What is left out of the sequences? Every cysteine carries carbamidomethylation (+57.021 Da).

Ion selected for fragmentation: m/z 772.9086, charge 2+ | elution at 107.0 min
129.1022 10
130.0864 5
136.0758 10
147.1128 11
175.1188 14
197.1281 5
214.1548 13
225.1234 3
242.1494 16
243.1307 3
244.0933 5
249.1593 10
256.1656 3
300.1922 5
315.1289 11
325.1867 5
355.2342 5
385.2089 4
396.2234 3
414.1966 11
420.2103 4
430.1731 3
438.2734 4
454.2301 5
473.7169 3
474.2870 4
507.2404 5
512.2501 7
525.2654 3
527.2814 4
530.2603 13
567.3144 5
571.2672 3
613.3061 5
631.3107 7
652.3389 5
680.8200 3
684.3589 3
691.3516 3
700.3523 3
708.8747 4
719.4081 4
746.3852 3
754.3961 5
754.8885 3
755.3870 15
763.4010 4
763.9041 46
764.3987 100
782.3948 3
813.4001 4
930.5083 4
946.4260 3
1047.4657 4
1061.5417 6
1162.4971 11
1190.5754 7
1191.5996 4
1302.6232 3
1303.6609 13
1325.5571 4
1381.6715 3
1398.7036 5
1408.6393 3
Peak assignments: y1 +K 147.1128, y4 +GSE 420.2103, y5 +S 507.2404, y9 930.5083, y10 +M 1061.5417, y11 +E 1190.5754, y12 +L 1303.6609, y12^2 652.3389, y13^2 +L 708.8747, b2 +QL 242.1494, b3 +L 355.2342, b13 1398.7036, y1-H2O 129.1022, y1-NH3 130.0864, b2-NH3 225.1234, b6-NH3 754.3961, b13-NH3 1381.6715, b13-NH3^2 691.3516, a2 214.1548, precursor-H2O^2 763.9041, precursor-NH3^2 764.3987
Call: QLLEMRPGLSGSEK (confidence 99%)
PTMs: none
Chemical formula: C65H113N19O22S
Monoisotopic mass: 1543.8028 Da
Intensity explained: 54%
Bond coverage: 8 of 13
Observed mass: 1543.803 Da
Residues whose order the peaks leave open: R6-L9, G11-E13

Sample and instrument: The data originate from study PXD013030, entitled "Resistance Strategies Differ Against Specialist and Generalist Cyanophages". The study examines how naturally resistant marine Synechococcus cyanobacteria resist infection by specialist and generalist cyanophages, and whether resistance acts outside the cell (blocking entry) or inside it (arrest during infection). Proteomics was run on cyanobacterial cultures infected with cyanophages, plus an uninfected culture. Recorded for this sample: organism: Synechococcus; treatment: uninfected. Protease for the digest: trypsin. The peptide ions were fragmented by HCD; the mass spectrometer was Q Exactive.